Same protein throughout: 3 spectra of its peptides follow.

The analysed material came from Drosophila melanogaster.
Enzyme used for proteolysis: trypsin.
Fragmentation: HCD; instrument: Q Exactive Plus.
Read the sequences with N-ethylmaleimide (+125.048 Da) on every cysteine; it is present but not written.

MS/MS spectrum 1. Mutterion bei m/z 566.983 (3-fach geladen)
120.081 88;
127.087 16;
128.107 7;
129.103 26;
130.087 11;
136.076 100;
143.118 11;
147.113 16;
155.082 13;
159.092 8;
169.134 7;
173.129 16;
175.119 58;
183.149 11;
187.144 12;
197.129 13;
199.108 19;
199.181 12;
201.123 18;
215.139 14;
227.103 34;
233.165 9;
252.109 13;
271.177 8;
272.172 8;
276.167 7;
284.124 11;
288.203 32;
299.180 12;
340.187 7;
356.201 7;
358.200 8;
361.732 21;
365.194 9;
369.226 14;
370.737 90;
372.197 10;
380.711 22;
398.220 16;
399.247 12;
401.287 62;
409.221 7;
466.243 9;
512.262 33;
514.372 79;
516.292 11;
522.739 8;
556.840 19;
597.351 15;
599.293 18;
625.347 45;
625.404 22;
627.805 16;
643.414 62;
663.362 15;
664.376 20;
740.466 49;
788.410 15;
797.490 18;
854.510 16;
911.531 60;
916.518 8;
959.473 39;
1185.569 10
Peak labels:
136.076  immonium Y
370.737  y6++
120.081  immonium F
514.372  y4
401.287  y3
643.414  y5
911.531  y9
175.119  y1
740.466  y6
625.347  b5
959.473  b9
227.103  internal PE
512.262  b4
288.203  y2
625.404  y5-H2O
361.732  y6-H2O++
199.108  internal PE-CO
797.490  y7
854.510  y8
398.220  b3
127.087  internal GP-CO
788.410  b6
597.351  a5
155.082  internal GP
252.109  internal HN
399.247  y7++
284.124  internal GPE
1185.569  b11
365.194  internal LHN
233.165  a2
271.177  y2-NH3
340.187  internal PEI
Peptide call: FLHNIYGGGPEIILR [near certain]

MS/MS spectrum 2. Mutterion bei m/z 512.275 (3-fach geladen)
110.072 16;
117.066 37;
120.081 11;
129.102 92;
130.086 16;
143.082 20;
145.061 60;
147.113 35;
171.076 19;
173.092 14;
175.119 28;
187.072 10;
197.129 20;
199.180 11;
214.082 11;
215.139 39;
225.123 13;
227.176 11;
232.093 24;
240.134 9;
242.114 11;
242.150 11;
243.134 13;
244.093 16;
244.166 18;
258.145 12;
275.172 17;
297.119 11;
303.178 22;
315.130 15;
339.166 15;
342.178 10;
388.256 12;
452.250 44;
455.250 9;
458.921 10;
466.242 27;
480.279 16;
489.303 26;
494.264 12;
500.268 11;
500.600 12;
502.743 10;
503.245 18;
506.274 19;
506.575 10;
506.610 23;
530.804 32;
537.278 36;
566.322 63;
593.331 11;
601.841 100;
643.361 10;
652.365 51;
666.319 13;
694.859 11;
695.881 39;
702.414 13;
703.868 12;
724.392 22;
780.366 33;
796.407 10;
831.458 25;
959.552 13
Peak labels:
601.841  y11++
129.102  y1-H2O
566.322  y10++
145.061  b2
652.365  y12++
695.881  y13++
215.139  internal TL
117.066  a2
147.113  y1
530.804  y9++
489.303  y4
831.458  y7
232.093  b3
506.610  prec-H2O+++ 13C
724.392  y14++
143.082  internal AA
197.129  internal TL-H2O
506.274  prec-H2O+++
275.172  y2
130.086  y1-NH3
244.093  internal EN
480.279  y8++
315.130  b4-H2O
173.092  internal TA
702.414  y6
959.552  y8
388.256  y3
258.145  y2-NH3
214.082  b3-H2O
593.331  y11-NH3++
242.150  internal LQ
694.859  b14++
643.361  y12-H2O++
Peptide call: SGSTAATKENVTLQK [near certain]

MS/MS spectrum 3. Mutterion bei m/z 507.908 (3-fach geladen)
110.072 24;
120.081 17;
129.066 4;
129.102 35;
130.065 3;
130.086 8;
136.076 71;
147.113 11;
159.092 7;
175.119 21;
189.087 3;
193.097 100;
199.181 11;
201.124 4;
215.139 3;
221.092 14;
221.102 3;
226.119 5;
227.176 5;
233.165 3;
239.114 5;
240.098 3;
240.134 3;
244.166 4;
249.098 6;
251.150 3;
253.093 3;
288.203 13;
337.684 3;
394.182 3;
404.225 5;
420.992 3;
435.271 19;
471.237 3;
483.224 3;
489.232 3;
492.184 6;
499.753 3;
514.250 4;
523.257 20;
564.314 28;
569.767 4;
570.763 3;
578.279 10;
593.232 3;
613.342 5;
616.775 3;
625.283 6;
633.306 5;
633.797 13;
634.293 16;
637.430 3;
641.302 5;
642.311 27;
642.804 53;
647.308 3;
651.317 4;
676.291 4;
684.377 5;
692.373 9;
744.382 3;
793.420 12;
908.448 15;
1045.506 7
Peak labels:
193.097  a2
136.076  immonium Y
642.804  y10-NH3++
564.314  y4
642.311  y10-H2O++
110.072  immonium H
175.119  y1
523.257  y8++
435.271  y3
120.081  immonium F
908.448  y7
221.092  b2
288.203  y2
793.420  y6
578.279  y9-H2O++
692.373  y5
1045.506  y8
651.317  y10++
514.250  y8-H2O++
394.182  internal QQH
253.093  internal HD
337.684  y5-H2O++
Peptide call: GYQQHDTQEFLR [near certain]

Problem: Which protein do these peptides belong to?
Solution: Ubiquitin carboxyl-terminal hydrolase (Usp20-33, Q8MSP3).

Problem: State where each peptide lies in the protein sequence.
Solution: GYQQHDTQEFLR (186-197), FLHNIYGGGPEIILR (750-764), SGSTAATKENVTLQK (960-974).

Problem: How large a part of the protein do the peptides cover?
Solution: 42 of its 990 residues (4%).